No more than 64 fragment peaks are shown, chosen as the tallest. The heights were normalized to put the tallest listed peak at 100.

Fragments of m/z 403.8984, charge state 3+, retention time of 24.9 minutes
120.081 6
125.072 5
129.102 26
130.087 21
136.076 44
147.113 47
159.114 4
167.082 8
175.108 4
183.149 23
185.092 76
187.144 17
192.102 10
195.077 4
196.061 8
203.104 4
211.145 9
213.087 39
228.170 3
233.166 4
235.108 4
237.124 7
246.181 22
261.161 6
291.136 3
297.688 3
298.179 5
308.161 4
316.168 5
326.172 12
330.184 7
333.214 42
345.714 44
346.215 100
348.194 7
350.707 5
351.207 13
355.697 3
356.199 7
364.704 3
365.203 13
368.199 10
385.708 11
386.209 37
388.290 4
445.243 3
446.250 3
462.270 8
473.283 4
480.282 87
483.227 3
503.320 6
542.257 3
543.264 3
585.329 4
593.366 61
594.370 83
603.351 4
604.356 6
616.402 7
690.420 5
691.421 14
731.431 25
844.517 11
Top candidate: YTTIDLDKLK (0.99)
PTMs: none | Formula: C55H92N12O18 | Calculated monoisotopic mass: 1208.6653 Da | Mass error: +6.7 ppm | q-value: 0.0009 | Precursor neutral mass: 1208.673 Da | Order not shown by the fragments: Y1-T2, K8-L9
Peaks accounted for:
  129.102 y1-H2O
  130.087 y1-NH3
  136.076 Y immonium
  147.113 y1
  237.124 a2
  388.290 y3
  473.283 y8++
  503.320 y4
  616.402 y5
  731.431 y6
  844.517 y7
Likely co-fragmented peptide: DPIFSVK/2 at m/z 403.23, with b2 213.087, y2 246.181, b3 326.172, y3 333.214, y4 480.282, y5 593.366, y6 690.420

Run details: The study's record names Nitratidesulfovibrio vulgaris str. Hildenborough and Methanococcus maripaludis S2. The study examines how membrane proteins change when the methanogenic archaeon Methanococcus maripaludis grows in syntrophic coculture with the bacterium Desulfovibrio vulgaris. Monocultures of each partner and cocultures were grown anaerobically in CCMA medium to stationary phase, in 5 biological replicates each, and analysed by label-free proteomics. Proteins were digested with trypsin. Acquisition details: instrument Orbitrap Exploris 480, fragmentation HCD.